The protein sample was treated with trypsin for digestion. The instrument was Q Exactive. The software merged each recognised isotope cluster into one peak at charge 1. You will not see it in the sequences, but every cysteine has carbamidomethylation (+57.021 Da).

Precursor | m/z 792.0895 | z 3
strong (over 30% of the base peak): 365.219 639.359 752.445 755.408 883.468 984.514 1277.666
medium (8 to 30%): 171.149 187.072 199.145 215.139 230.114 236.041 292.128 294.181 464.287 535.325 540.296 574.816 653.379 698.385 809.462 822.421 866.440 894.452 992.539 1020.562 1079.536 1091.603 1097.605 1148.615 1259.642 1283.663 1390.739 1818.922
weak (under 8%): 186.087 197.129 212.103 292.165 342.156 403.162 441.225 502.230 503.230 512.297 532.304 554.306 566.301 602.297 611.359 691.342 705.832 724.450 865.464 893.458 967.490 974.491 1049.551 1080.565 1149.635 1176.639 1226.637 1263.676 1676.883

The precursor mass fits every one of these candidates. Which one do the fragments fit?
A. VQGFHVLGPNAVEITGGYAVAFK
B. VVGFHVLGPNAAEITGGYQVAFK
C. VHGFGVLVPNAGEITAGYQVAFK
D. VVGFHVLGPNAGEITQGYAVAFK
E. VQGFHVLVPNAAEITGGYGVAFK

D, VVGFHVLGPNAGEITQGYAVAFK.

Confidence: high, 99%
Marked peaks: 984.514 -> y9; 755.408 -> y7; 1277.666 -> b13; 639.359 -> b6; 365.219 -> y3; 752.445 -> b7; 883.468 -> y8; 1091.603 -> b11; 1097.605 -> y10; 809.462 -> b8; 866.440 -> y8-NH3; 540.296 -> b5; 1020.562 -> b10; 294.181 -> y2; 171.149 -> a2; 464.287 -> y4; 535.325 -> y5; 1283.663 -> y12; 698.385 -> y6; 574.816 -> b12 2+; 1259.642 -> b13-H2O; 1390.739 -> b14; 1148.615 -> b12; 215.139 -> internal IT; 199.145 -> b2; 187.072 -> internal GE; 230.114 -> internal TQ; 292.128 -> internal GYA; 1080.565 -> y10-NH3; 967.490 -> y9-NH3; 212.103 -> internal PN; 1676.883 -> b17; 512.297 -> a5; 724.450 -> a7; 342.156 -> internal GFH; 441.225 -> internal VGFH; 197.129 -> internal IT-H2O; 1226.637 -> y11; 186.087 -> internal NA; 566.301 -> b12-NH3 2+